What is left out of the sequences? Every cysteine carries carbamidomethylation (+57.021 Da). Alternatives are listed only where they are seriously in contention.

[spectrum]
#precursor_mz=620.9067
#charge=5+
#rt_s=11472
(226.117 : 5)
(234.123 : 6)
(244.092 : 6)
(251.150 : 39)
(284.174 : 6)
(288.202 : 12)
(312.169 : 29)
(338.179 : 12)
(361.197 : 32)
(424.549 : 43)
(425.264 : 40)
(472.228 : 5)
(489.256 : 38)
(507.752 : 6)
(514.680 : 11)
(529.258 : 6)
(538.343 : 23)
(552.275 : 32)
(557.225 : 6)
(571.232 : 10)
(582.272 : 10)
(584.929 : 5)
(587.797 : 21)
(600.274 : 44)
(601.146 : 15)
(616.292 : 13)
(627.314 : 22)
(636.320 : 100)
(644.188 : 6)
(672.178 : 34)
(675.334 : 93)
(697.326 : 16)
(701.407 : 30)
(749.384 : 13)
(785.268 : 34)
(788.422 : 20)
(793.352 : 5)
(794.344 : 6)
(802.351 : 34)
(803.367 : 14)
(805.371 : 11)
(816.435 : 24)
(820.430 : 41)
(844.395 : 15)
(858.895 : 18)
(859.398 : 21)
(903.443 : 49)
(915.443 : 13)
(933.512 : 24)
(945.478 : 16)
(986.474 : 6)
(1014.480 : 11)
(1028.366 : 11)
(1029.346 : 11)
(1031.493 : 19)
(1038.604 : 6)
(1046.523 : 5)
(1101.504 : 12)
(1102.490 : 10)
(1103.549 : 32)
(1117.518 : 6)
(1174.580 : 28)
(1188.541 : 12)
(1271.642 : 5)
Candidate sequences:
  LHSFDPFADASKGDDLLPAGTEDYIHIR [99%]
Modified residues: none
Cleavages seen: 20 of 27
Source protein: Eukaryotic translation initiation factor 1 (EIF1, P41567)
Species: Homo sapiens
Precursor neutral mass: 3099.497 Da
Order not shown by the fragments: L1-H2, F4-D5, D9-A10, K12-D15, I27-R28
Peak annotations: y2 (288.202) | y3 (425.264) | y4 (538.343) | y5 (701.407) | y6 (816.435) | y7 (945.478) | y8 (1046.523) | y9 (1103.549) | y9 2+ (552.275) | y10 (1174.580) | y10 2+ (587.797) | y11 (1271.642) | y11 2+ (636.320) | y11 3+ (424.549) | b2 (251.150) | b3 (338.179) | b5 (600.274) | b6 (697.326) | b7 (844.395) | b8 (915.443) | b10 (1101.504) | b11 (1188.541) | b15 2+ (802.351) | b16 2+ (858.895) | y11-H2O 2+ (627.314) | b4-H2O 2+ (234.123) | b5-H2O (582.272) | b15-H2O 2+ (793.352) | int(PAG) (226.117) | int(PAGTED) (571.232) | b16 2+ isotope (859.398)

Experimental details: The material is from Homo sapiens. Sample conditions: strain: K562; treatment: none (nuclear proteome); extract: nuclear extract, FASP digest; method: label-free, UPS2 spike-in. How were the ions fragmented? By HCD.